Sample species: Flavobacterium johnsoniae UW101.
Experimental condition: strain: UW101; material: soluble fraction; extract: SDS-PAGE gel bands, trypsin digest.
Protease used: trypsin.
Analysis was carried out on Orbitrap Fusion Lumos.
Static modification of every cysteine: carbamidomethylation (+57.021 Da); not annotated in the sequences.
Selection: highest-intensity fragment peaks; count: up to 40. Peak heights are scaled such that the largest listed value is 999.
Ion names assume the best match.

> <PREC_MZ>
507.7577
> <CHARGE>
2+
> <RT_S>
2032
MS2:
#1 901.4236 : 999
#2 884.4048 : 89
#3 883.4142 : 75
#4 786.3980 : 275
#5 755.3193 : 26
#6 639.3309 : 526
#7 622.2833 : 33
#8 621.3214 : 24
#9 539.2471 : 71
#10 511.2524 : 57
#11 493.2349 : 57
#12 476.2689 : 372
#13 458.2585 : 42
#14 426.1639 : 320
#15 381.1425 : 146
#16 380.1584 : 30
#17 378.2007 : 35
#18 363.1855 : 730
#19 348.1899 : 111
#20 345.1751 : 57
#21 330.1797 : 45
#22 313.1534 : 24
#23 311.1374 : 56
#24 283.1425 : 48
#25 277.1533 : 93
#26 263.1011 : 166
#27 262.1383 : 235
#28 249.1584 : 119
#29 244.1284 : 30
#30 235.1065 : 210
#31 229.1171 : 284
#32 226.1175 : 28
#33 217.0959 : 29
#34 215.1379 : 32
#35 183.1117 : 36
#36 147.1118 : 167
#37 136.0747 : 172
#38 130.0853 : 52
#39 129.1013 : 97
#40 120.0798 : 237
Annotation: [(120.0798, "Imm-F"), (129.1013, "y1-H2O"), (130.0853, "y1-NH3"), (136.0747, "Imm-Y"), (147.1118, "y1"), (215.1379, "int IT"), (229.1171, "b2"), (235.1065, "int N[+0.9840]F-CO"), (244.1284, "y2-H2O"), (249.1584, "int YI-CO"), (262.1383, "y2"), (263.1011, "int N[+0.9840]F"), (277.1533, "int YI"), (283.1425, "int FY-CO"), (311.1374, "int FY"), (345.1751, "y3-H2O"), (348.1899, "a3"), (363.1855, "y3"), (378.2007, "int YIT"), (426.1639, "int N[+0.9840]FY"), (458.2585, "y4-H2O"), (476.2689, "y4"), (511.2524, "a4"), (539.2471, "b4"), (621.3214, "y5-H2O"), (639.3309, "y5"), (786.3980, "y6"), (883.4142, "y7-H2O"), (884.4048, "y7-NH3"), (901.4236, "y7")]
Likeliest peptide: LN[+0.9840]FYITDK, 99%
Elemental formula: C48H71N9O15
Calculated mass: 1013.5070 Da
Backbone bonds with an ion: 7 of 7
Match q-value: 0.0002
Source protein: Lipid/polyisoprenoid-binding YceI-like domain-containing protein (Fjoh_1778, A5FJ15)
Position in protein: 122-129